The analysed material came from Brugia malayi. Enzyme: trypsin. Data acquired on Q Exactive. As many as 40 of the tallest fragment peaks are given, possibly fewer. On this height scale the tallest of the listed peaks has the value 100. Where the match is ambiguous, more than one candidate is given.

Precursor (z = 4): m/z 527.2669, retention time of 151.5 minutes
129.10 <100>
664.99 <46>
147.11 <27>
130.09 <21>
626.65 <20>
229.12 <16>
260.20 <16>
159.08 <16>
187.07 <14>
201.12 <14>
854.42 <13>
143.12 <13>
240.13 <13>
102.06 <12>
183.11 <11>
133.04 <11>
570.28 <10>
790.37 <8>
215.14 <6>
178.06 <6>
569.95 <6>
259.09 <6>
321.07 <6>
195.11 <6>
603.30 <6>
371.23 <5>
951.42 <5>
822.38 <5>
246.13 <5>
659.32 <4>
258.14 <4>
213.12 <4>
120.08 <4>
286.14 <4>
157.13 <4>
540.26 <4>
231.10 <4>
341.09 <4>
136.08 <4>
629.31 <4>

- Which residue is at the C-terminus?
  K = lysine.

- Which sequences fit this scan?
    LDAVKEELEKEC(cam)C(cam)IEIK [0.99]

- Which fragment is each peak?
  immonium E: 102.06
y1-H2O: 129.10
y1-NH3: 130.09
immonium C(cam): 133.04
y1: 147.11
internal DA-CO: 159.08
internal DA: 187.07
a2: 201.12
b2: 229.12
internal EE-CO: 231.10
internal KE-H2O: 240.13
internal KE: 258.14
internal EE: 259.09
y2: 260.20
internal DAV: 286.14
internal C(cam)C(cam): 321.07
y3-H2O: 371.23
y8++: 540.26
y13+++: 569.95
y13+++ isotope: 570.28
y15+++: 626.65
y16+++: 664.99
y12++: 790.37
y6: 822.38
y13++: 854.42
y7: 951.42

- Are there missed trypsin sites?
  Cleavage did not occur after K5 and K10; the total is 2.

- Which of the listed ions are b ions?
  b2.